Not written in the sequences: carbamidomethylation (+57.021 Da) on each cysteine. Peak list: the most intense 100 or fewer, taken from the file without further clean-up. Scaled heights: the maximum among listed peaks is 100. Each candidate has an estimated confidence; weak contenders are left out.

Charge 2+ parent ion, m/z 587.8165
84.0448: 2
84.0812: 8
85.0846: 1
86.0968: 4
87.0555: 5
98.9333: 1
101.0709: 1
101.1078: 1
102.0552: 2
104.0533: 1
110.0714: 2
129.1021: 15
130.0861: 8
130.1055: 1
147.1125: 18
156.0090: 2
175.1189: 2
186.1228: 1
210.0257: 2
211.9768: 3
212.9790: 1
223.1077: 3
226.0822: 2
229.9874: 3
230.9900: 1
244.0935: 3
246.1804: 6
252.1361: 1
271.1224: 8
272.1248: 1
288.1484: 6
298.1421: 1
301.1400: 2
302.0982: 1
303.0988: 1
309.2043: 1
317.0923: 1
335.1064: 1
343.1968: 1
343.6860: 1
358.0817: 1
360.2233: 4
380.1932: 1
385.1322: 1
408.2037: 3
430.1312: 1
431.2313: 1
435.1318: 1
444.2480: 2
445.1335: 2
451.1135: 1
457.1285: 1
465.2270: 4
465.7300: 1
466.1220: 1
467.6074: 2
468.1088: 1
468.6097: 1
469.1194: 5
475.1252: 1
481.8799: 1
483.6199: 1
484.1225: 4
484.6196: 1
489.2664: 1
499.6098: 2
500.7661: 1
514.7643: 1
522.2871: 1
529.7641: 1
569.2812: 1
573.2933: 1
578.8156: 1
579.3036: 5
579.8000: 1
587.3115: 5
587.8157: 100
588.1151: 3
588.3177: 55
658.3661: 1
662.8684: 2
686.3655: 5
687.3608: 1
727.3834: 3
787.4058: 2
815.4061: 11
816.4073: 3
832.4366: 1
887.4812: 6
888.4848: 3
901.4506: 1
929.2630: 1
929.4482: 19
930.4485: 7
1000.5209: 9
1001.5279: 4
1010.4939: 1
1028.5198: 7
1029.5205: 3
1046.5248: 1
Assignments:
m/z 84.0448: imm E-H2O
m/z 84.0812: imm K-NH3
m/z 85.0846: imm K-NH3 M+1
m/z 87.0555: imm N
m/z 101.1078: imm K
m/z 102.0552: imm E
m/z 104.0533: imm M
m/z 129.1021: y1-H2O
m/z 130.0861: y1-NH3
m/z 130.1055: y1-H2O M+1
m/z 147.1125: y1
m/z 226.0822: internal EN-H2O
m/z 244.0935: internal EN
m/z 246.1804: y2
m/z 271.1224: b2-NH3
m/z 272.1248: b2-NH3 M+1
m/z 288.1484: b2
m/z 343.1968: y3-NH3
m/z 343.6860: b6²⁺
m/z 360.2233: y3
m/z 408.2037: b7²⁺
m/z 444.2480: y8²⁺
m/z 465.2270: b8²⁺
m/z 465.7300: b8²⁺ M+1
m/z 489.2664: y4
m/z 514.7643: b9²⁺
m/z 569.2812: b5-H2O
m/z 578.8156: p-H2O²⁺
m/z 579.3036: p-NH3²⁺
m/z 579.8000: p-NH3²⁺ M+1
m/z 587.8157: p²⁺
m/z 588.3177: p²⁺ M+1
m/z 658.3661: a6
m/z 686.3655: b6
m/z 787.4058: a7
m/z 815.4061: b7
m/z 816.4073: b7 M+1
m/z 887.4812: y8
m/z 888.4848: y8 M+1
m/z 901.4506: a8
m/z 929.4482: b8
m/z 930.4485: b8 M+1
m/z 1000.5209: a9
m/z 1001.5279: a9 M+1
m/z 1028.5198: b9
m/z 1029.5205: b9 M+1
Plausible peptides:
#1 MRPTTVENVK, 0.98
PTMs: none | Error: +0.7 ppm | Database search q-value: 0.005 | Taxon: Homo sapiens | Observed mass: 1173.618 Da | Order not shown by the fragments: M1-R2, P3-V6

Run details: Species in the dataset: Homo sapiens and Mus musculus. For digestion, trypsin was used. Recorded on Q Exactive.